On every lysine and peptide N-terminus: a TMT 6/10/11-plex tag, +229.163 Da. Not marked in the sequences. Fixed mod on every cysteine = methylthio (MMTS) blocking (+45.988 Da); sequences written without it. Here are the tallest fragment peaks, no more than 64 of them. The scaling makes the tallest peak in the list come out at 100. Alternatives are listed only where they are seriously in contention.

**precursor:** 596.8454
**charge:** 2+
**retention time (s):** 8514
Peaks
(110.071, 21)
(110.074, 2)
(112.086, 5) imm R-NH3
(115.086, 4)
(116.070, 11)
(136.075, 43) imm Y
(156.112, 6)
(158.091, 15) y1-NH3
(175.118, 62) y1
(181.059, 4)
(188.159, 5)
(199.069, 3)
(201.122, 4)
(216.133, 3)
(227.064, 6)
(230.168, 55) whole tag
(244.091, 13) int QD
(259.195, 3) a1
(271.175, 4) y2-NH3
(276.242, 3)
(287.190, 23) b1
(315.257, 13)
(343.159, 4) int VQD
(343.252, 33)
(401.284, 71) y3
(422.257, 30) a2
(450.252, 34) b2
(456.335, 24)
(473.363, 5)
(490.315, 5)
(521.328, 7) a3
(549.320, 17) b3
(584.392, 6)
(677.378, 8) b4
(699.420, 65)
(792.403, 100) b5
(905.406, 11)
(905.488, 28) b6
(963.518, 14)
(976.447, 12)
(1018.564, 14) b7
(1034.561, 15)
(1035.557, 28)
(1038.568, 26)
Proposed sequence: GYVQDLLR
ID confidence: 0.99
PTMs: only the fixed ones
Calculated mass: 1191.6815 Da
Error: -4.4 ppm
Bonds covered: 7 of 7
Observed mass: 1191.676 Da
Residues the ladder does not order: none

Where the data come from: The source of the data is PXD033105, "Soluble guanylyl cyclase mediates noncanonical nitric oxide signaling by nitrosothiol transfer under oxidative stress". Species in the dataset: Mus musculus and Rattus norvegicus. Proteolysis: trypsin. Data acquired on Q Exactive HF.